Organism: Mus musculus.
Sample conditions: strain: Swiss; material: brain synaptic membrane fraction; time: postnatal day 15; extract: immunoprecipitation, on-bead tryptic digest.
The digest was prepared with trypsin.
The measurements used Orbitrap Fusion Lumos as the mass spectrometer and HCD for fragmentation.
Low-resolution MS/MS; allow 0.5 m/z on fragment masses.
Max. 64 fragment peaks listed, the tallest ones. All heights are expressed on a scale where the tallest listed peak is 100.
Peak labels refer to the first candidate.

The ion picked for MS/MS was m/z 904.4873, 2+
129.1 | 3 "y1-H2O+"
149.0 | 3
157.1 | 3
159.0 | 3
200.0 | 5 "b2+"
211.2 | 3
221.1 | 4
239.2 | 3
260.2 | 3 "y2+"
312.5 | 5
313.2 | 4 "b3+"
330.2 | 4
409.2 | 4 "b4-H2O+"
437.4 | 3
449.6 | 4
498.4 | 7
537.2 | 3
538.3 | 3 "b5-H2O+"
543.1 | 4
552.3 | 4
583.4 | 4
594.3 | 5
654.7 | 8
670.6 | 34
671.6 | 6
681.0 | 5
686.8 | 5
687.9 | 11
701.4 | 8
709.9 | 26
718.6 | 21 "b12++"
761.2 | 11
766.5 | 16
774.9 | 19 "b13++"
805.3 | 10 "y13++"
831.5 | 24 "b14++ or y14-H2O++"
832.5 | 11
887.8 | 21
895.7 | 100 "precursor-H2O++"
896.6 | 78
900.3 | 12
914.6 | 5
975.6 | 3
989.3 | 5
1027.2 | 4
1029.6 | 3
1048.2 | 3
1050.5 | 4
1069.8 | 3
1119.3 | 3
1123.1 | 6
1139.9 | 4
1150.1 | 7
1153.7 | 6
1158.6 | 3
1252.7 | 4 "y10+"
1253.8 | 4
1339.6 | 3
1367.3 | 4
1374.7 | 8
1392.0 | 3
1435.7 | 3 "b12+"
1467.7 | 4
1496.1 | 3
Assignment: QALNEIETRHNEIIK
Match probability: 99%
Modifications: none; Molecular formula: C77H130N24O26; Calculated monoisotopic mass: 1806.9588 Da; Error: +0.7 ppm; Cleavages seen: 5 of 14; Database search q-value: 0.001; Order taken from the database: Q1-A2, N4-E5, I6-E12, I14-K15